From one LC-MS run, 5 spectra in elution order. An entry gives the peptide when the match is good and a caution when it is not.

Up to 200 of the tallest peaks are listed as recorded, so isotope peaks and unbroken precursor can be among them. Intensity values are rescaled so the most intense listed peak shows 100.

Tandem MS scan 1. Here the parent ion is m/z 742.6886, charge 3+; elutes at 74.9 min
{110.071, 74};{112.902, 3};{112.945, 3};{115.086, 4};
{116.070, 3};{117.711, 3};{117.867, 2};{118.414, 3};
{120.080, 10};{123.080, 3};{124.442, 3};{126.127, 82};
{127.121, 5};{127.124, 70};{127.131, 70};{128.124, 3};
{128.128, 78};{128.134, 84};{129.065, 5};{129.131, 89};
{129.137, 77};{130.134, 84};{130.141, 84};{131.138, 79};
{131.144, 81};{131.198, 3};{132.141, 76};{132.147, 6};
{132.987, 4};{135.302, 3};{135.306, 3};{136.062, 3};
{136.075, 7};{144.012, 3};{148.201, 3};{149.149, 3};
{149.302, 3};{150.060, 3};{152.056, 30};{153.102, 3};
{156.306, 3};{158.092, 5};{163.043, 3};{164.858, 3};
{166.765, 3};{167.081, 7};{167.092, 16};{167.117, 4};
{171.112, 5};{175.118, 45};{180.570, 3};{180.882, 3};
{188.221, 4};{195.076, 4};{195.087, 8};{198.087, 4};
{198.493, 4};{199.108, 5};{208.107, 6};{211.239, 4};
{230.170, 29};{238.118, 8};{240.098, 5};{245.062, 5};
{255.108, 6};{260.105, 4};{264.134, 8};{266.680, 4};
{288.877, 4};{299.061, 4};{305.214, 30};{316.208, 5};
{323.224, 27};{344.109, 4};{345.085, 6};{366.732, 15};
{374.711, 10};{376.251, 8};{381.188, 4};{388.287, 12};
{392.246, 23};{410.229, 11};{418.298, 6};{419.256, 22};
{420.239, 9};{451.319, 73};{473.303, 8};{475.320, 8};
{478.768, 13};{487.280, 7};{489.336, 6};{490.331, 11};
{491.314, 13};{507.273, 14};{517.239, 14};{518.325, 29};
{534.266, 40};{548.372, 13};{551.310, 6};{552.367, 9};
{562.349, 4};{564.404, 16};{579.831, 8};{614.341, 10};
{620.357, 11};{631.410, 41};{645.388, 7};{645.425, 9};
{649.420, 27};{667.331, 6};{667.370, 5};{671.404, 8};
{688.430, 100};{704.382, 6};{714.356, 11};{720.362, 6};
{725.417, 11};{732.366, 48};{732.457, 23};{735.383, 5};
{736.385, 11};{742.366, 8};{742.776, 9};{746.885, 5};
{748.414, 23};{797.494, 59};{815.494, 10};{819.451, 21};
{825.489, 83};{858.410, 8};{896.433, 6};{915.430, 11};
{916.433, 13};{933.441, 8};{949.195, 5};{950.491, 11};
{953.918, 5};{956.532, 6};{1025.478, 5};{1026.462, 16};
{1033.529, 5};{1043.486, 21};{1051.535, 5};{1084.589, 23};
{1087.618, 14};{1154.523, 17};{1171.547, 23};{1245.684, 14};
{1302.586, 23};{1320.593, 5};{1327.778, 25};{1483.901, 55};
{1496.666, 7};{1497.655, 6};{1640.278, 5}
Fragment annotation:
- imm. H, 110.07
- imm. F, 120.08
- reporter ion, 126.13
- reporter ion, 127.12
- reporter ion, 127.12
- reporter ion, 127.13
- reporter ion, 128.12
- reporter ion, 128.13
- reporter ion, 128.13
- reporter ion, 129.13
- reporter ion, 129.14
- reporter ion, 130.13
- reporter ion, 130.14
- reporter ion, 131.14
- reporter ion, 131.14
- reporter ion, 132.14
- reporter ion, 132.15
- y1-NH3, 158.09
- int. GH-CO, 167.09
- int. LG, 171.11
- y1, 175.12
- int. GH, 195.09
- int. PT, 199.11
- int. MQ, 260.11
- intact tag, 305.21
- b1, 419.26
- b6^2+, 478.77
- a2, 490.33
- y4-NH3, 517.24
- b2, 518.33
- y4, 534.27
- b3, 631.41
- b4-NH3, 671.40
- b4, 688.43
- y6-H2O, 714.36
- y6, 732.37
- b12-H3PO4^2+, 746.89
- a5, 797.49
- b5, 825.49
- y8-H3PO4, 858.41
- y9-H3PO4, 915.43
- y9-H3PO4 M+1, 916.43
- b6, 956.53
- y10-H3PO4, 1043.49
- b7, 1084.59
- y11-H3PO4, 1171.55
- y12-H3PO4, 1302.59
- y14-H3PO4, 1496.67
Proposed peptide: [TMTpro]-NVLGHMQQGGS[Phospho]PTPFDR selected as M+1 (firm)
Modified residues: a TMTpro tag on the N-terminus and phosphorylation on S11
Share of listed intensity explained: 65%
Protein's organism: Mus musculus
Neutral mass: 2225.044 Da (M+1 peak)
Order not shown by the fragments: Q8-S11, P12-T13, P14-D16

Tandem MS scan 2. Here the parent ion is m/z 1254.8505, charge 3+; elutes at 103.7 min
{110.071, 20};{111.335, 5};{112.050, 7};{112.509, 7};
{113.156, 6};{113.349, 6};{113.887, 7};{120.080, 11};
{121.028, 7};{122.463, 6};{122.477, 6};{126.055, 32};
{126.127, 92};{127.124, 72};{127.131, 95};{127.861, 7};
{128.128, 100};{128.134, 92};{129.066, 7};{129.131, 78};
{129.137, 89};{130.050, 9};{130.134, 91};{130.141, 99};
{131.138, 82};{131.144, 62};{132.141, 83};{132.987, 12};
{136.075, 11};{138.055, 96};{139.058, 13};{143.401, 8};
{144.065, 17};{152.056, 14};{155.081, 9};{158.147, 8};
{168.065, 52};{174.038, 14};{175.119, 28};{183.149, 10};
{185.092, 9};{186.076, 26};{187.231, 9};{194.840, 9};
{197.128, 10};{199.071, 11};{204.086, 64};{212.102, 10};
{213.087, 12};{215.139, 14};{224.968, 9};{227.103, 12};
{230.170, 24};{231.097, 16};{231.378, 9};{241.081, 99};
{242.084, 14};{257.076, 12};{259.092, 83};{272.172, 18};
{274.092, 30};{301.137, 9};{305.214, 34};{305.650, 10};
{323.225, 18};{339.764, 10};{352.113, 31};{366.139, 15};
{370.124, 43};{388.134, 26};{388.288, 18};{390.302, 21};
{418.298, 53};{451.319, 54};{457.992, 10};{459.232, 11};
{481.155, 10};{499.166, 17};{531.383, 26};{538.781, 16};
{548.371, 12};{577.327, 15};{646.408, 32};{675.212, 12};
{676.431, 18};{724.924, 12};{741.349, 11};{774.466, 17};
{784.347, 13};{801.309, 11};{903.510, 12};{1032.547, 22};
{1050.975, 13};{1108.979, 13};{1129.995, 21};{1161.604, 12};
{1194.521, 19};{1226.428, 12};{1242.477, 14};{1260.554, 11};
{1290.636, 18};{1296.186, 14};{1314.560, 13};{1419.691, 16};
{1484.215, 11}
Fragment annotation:
- imm. H, 110.07
- reporter ion, 126.13
- reporter ion, 127.12
- reporter ion, 127.13
- reporter ion, 128.13
- reporter ion, 128.13
- reporter ion, 129.13
- reporter ion, 129.14
- reporter ion, 130.13
- reporter ion, 130.14
- reporter ion, 131.14
- reporter ion, 131.14
- reporter ion, 132.14
- intact tag, 305.21
- a1, 390.30
- b1, 418.30
- b2, 531.38
- b3, 646.41
- b4, 774.47
- b5, 903.51
- b6, 1032.55
- b7, 1161.60
- b8, 1290.64
- b9, 1419.69
Proposed peptide: [TMTpro]-LLDQEEEEESESHAS[Phospho]EEEEEEEEEEELL selected as M+1 (tentative) or [TMTpro]-LLDQEEEEESES[Phospho]HASEEEEEEEEEEELL selected as M+1 (speculative) or [TMTpro]-LLDQEEEEES[Phospho]ESHASEEEEEEEEEEELL selected as M+1 (speculative)
Protein's organism: Mus musculus
Neutral mass: 3761.530 Da (M+1 peak)

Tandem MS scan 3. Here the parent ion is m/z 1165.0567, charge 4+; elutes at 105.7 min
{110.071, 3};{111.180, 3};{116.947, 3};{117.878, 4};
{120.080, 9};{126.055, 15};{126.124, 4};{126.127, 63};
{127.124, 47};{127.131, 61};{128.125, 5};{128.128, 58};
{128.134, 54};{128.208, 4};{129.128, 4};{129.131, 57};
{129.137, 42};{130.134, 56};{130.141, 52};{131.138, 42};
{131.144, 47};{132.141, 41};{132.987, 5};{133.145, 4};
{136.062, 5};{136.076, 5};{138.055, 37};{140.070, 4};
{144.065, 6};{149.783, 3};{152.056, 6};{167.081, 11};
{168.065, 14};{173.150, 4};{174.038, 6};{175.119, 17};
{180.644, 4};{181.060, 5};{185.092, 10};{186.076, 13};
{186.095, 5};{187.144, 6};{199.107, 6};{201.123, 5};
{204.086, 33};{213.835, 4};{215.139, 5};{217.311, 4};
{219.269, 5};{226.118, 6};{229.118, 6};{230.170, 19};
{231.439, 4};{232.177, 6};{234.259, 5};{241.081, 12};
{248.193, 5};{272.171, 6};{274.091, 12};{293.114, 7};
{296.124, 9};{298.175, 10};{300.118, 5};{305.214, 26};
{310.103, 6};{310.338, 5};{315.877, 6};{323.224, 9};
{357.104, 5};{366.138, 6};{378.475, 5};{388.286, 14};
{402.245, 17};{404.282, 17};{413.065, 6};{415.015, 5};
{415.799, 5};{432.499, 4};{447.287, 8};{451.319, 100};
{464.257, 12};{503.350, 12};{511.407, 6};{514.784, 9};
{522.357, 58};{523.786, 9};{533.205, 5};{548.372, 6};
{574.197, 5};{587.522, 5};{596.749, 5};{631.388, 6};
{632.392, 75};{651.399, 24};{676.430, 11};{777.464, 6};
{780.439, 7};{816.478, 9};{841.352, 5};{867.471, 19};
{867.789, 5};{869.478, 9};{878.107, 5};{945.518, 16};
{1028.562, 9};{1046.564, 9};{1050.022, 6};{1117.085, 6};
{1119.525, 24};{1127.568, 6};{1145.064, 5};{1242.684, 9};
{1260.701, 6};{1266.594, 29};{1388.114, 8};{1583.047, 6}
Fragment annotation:
- imm. H, 110.07
- imm. F, 120.08
- reporter ion, 126.12
- reporter ion, 126.13
- reporter ion, 127.12
- reporter ion, 127.13
- reporter ion, 128.13
- reporter ion, 128.13
- reporter ion, 128.13
- reporter ion, 129.13
- reporter ion, 129.13
- reporter ion, 129.14
- reporter ion, 130.13
- reporter ion, 130.14
- reporter ion, 131.14
- reporter ion, 131.14
- reporter ion, 132.14
- reporter ion, 133.15
- y1, 175.12
- intact tag, 305.21
- y3, 402.25
- b1, 404.28
- b2, 503.35
- b3, 632.39
- b5, 816.48
- b6, 945.52
- b7-H2O, 1028.56
- b7, 1046.56
- y10, 1119.53
- b9-H2O, 1242.68
- b9, 1260.70
- y11, 1266.59
Proposed peptide: [TMTpro]-VVEPSETLTIVSETPTEVHPEPS[Phospho]PSTM[Oxidation]DFPESSTTDVQR selected as M+1 (tentative) or [TMTpro]-VVEPSETLTIVSET[Phospho]PTEVHPEPSPSTM[Oxidation]DFPESSTTDVQR selected as M+1 (speculative) or [TMTpro]-VVEPSETLTIVSETPTEVHPEPSPS[Phospho]TM[Oxidation]DFPESSTTDVQR selected as M+1 (speculative) or [TMTpro]-VVEPSETLTIVSETPTEVHPEPSPST[Phospho]M[Oxidation]DFPESSTTDVQR selected as M+1 (speculative)
Neutral mass: 4656.198 Da (M+1 peak)

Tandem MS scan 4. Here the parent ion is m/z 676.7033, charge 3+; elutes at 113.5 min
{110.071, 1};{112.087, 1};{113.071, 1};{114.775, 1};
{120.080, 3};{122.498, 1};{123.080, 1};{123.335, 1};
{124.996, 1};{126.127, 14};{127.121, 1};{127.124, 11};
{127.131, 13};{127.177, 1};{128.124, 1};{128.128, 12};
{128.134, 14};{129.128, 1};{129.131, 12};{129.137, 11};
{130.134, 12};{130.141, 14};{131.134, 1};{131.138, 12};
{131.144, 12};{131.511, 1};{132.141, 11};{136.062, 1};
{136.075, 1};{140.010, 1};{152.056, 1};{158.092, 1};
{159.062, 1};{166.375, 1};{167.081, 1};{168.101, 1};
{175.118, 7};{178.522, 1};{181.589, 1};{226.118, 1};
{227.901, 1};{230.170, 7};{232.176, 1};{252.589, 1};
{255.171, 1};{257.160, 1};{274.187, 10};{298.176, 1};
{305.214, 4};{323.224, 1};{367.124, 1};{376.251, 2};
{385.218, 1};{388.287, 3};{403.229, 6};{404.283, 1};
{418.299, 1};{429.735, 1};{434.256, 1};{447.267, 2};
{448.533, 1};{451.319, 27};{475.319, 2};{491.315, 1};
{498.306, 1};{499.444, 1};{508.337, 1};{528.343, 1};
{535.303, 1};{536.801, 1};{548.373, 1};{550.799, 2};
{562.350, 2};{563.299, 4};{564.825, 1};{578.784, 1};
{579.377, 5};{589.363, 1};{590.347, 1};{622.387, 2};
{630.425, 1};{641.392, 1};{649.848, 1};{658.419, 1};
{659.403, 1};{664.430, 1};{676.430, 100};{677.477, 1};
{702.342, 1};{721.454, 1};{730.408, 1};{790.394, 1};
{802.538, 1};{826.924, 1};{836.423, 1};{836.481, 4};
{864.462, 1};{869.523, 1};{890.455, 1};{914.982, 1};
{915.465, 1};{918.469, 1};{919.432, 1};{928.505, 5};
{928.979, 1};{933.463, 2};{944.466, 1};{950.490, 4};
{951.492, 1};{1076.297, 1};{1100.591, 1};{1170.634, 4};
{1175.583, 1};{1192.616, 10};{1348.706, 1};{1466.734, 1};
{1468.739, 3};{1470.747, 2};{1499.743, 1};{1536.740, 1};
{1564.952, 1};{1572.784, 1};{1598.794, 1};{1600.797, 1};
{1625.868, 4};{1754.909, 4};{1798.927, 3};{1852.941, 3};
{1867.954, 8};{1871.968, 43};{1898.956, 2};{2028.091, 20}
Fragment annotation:
- imm. R-NH3, 112.09
- imm. F, 120.08
- reporter ion, 126.13
- reporter ion, 127.12
- reporter ion, 127.12
- reporter ion, 127.13
- reporter ion, 128.12
- reporter ion, 128.13
- reporter ion, 128.13
- reporter ion, 129.13
- reporter ion, 129.13
- reporter ion, 129.14
- reporter ion, 130.13
- reporter ion, 130.14
- reporter ion, 131.13
- reporter ion, 131.14
- reporter ion, 131.14
- reporter ion, 132.14
- y1-NH3, 158.09
- y1, 175.12
- y2-NH3, 257.16
- y2, 274.19
- int. PTV, 298.18
- intact tag, 305.21
- b1, 376.25
- y3-H2O, 385.22
- y3, 403.23
- b2, 475.32
- b3, 622.39
- b4, 721.45
- y6, 730.41
- y14^2+, 826.92
- b5, 836.48
- y8, 928.51
- b7, 1100.59
- y10-NH3, 1175.58
- y10, 1192.62
- y13-NH3, 1536.74
- b12, 1625.87
- b13, 1754.91
- parent, 2028.09
Proposed peptide: [TMTpro]-AVFVDLEPTVIDEVR plus a sodium ion in place of a proton (+21.982 Da), site not determined (good)
Neutral mass: 2027.088 Da

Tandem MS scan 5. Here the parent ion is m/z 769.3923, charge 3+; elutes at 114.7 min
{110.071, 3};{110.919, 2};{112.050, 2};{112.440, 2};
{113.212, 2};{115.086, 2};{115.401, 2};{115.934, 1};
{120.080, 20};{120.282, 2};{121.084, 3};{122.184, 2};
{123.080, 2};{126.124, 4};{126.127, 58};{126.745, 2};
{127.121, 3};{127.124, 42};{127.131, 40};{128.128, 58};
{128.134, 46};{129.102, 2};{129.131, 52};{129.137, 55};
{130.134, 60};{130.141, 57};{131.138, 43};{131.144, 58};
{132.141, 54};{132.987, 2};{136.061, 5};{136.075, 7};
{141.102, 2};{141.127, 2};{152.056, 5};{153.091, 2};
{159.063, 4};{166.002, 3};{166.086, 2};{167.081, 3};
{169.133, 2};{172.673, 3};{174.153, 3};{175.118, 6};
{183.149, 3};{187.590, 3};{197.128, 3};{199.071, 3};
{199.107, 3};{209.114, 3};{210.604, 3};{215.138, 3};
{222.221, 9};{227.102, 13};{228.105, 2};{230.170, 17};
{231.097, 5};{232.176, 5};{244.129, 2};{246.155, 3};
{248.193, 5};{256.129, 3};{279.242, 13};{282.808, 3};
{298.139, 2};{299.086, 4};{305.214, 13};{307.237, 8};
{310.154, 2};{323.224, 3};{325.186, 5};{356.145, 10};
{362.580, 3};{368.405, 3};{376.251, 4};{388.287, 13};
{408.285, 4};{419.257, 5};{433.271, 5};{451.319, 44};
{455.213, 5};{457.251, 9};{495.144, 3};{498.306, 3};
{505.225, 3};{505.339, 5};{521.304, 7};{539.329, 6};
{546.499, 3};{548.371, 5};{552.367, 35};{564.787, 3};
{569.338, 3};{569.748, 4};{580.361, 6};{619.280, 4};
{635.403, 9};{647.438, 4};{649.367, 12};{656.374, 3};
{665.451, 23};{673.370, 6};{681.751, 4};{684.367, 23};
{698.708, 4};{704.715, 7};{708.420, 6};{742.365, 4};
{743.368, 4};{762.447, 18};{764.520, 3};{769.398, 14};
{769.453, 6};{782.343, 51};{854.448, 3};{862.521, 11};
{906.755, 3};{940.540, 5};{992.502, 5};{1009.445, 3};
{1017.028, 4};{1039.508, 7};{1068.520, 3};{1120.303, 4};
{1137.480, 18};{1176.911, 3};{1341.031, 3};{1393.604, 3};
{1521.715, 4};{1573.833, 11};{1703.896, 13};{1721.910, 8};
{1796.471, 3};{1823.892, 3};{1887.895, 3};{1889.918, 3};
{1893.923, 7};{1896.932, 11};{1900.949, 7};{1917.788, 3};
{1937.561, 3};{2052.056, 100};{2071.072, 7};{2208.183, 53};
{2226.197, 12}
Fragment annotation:
- imm. F, 120.08
- imm. F M+1, 121.08
- reporter ion, 126.12
- reporter ion, 126.13
- reporter ion, 127.12
- reporter ion, 127.12
- reporter ion, 127.13
- reporter ion, 128.13
- reporter ion, 128.13
- reporter ion, 129.13
- reporter ion, 129.14
- reporter ion, 130.13
- reporter ion, 130.14
- reporter ion, 131.14
- reporter ion, 131.14
- reporter ion, 132.14
- imm. Y, 136.08
- intact tag, 305.21
- int. PEE, 356.15
- y1, 451.32
- int. PEEV, 455.21
- b2-H3PO4, 521.30
- y2, 552.37
- b2, 619.28
- y3-H2O, 647.44
- y9^2+, 649.37
- y3, 665.45
- b3-H3PO4, 684.37
- y4, 764.52
- b3, 782.34
- b6-H3PO4, 1039.51
- b6, 1137.48
Proposed peptide: [TMTpro]-S[Phospho]FYPEEVSSMVLTK[TMTpro] selected as M+1 (good)
Modified residues: a TMTpro tag on the N-terminus, phosphorylation on S1 and a TMTpro tag on K14
Share of listed intensity explained: 58%
Protein's organism: Mus musculus
Neutral mass: 2305.155 Da (M+1 peak)
Order not shown by the fragments: S1-F2, P4-E5, V7-M10

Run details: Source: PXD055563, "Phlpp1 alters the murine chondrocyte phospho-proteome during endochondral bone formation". The analysed material came from Mus musculus. Digestion enzyme: trypsin. The measurements were made on Orbitrap Fusion Lumos.